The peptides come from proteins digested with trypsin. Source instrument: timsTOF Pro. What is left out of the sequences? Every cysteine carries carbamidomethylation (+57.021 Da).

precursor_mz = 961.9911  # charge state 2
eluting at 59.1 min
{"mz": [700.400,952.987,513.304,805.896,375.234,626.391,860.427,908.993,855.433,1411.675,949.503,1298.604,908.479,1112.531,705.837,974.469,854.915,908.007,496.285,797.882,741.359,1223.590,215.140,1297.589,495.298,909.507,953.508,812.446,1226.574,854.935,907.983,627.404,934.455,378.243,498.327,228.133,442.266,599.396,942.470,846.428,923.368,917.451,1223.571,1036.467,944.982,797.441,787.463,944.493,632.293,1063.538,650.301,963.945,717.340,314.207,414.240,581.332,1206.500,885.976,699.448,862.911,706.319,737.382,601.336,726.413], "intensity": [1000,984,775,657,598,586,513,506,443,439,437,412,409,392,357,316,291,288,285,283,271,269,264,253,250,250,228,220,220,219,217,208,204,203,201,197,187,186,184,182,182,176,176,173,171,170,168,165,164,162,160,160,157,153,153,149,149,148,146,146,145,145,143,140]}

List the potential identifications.
  TLVQALADHNCPIDLSR	0.99

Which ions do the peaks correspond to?
y3 at 375.234; y6 at 700.400; y7 at 860.427; y8 at 974.469; y10 at 1226.574; y11 at 1297.589; y12(2+) at 705.837; y13(2+) at 741.359; y15(2+) at 854.935; b2 at 215.140; b3 at 314.207; b4 at 442.266; b5 at 513.304; b6 at 626.391; b8 at 812.446; b9 at 949.503; b10 at 1063.538; b11 at 1223.590; y15-NH3(2+) at 846.428; b5-H2O at 495.298; b5-NH3 at 496.285; prec-H2O(2+) at 952.987; VQ internal at 228.133; y15(2+) M+1 at 855.433

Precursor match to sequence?
The computed m/z is 961.9913; the error is therefore -0.2 ppm.